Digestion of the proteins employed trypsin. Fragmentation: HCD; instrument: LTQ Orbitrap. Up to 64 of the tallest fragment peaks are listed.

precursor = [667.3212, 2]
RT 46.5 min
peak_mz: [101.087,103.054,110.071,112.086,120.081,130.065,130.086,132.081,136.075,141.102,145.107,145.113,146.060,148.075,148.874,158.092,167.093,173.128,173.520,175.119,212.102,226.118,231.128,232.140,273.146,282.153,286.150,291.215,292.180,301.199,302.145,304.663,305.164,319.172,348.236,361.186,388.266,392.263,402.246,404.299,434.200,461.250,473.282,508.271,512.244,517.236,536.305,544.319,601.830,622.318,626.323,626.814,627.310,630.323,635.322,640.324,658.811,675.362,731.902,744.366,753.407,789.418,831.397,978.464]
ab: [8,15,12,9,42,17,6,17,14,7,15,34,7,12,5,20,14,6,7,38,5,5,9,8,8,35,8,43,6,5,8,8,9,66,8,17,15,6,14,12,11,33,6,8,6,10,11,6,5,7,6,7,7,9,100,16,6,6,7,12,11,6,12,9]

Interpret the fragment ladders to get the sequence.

The precursor's neutral mass is 1332.628 Da, given m/z 667.3212 and charge 2+.

y ions read from the C-terminal end; the starting point is water plus a proton (19.018):
y1 175.119: +156.101 = R
y2 232.140: +57.021 = G
y3 319.172: +87.032 = S
y4 434.200: +115.028 = D
The gap from the last y ion to the whole peptide (MH+) is 899.44, which corresponds to a gap of unknown composition

b ladder (N-terminus first), start = proton (1.007):
b1 292.180: +291.173 = F with the terminal +144.10
b? 640.324: +348.144 = a gap of unknown composition
b? 753.407: +113.083 = L/I

b 753.407 plus y 434.200 differs from the neutral mass plus two protons by 147.04 = M(+15.99)

From these steps alone: [iTRAQ4plex]-F[348.144 Da]LM[Oxidation]DSGR. Any L could be I.

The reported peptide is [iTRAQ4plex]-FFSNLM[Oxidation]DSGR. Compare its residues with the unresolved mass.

Gap 348.144 -> FSN (348.143)
Peptide mass: 1332.625 Da (calculated).

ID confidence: 0.99
Peaks accounted for:
y1: 175.119
y2: 232.140
y3: 319.172
y4: 434.200
b1: 292.180
b4: 640.324
b5: 753.407
y1-NH3: 158.092
y3-NH3: 302.145
y5-CH4SO: 517.236
y6-CH4SO: 630.323
y7-CH4SO: 744.366
y8-CH4SO: 831.397
y9-CH4SO: 978.464
b3-H2O: 508.271
b4-H2O: 622.318
parent-CH4SO(2+): 635.322
parent-NH3(2+): 658.811
immonium R-NH3: 112.086
immonium F: 120.081